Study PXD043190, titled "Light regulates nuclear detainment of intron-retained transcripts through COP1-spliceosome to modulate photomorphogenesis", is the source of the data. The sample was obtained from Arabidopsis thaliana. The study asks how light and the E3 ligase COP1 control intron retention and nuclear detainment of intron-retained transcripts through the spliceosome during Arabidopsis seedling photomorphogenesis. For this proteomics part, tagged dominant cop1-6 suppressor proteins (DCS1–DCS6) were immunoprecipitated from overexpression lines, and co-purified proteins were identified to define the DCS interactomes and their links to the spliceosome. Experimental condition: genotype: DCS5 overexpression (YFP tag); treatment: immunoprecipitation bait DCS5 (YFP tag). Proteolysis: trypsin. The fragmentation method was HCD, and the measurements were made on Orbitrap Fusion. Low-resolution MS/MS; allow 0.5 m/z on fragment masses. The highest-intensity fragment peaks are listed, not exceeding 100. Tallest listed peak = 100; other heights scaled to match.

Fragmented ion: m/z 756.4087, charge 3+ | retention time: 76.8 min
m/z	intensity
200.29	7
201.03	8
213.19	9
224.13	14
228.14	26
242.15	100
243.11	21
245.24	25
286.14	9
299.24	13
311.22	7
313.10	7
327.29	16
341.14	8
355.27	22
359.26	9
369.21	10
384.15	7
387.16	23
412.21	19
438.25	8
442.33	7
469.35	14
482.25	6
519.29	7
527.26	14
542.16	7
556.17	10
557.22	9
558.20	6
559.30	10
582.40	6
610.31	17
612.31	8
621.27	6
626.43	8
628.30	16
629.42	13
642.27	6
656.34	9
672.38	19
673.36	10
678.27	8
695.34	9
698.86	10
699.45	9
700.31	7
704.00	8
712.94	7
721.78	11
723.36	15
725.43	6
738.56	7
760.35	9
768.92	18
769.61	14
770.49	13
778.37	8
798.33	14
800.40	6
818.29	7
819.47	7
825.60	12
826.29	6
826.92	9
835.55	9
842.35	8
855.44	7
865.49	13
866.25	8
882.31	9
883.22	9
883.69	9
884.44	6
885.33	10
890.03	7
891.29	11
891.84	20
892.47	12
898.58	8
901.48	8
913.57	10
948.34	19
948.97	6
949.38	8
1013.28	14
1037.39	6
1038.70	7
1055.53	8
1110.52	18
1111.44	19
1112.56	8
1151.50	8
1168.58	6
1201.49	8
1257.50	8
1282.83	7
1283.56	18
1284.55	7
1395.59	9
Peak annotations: 242.15 = b3, 245.24 = y2, 355.27 = b4, 412.21 = b5, 768.92 = b16-H2O++, 610.31 = b7-H2O, 628.30 = b7, 723.36 = b8-H2O, 527.26 = b6, 224.13 = b3-H2O, 798.33 = b9, 559.30 = y5, 913.57 = b10, 359.26 = y3, 656.34 = y6, 695.34 = y7-H2O, 898.58 = b19++, 778.37 = b16++, 901.48 = y9, 626.43 = b13++, 725.43 = b15-H2O++, 800.40 = y8
Best hit: AAVIGDTIGDPLKDTSGPSLNIL - 0.99
Modified residues: none | Elemental formula: C99H167N25O35 | Calculated monoisotopic mass: 2266.2056 Da | Mass error: -0.6 ppm | Matched intensity: 32% | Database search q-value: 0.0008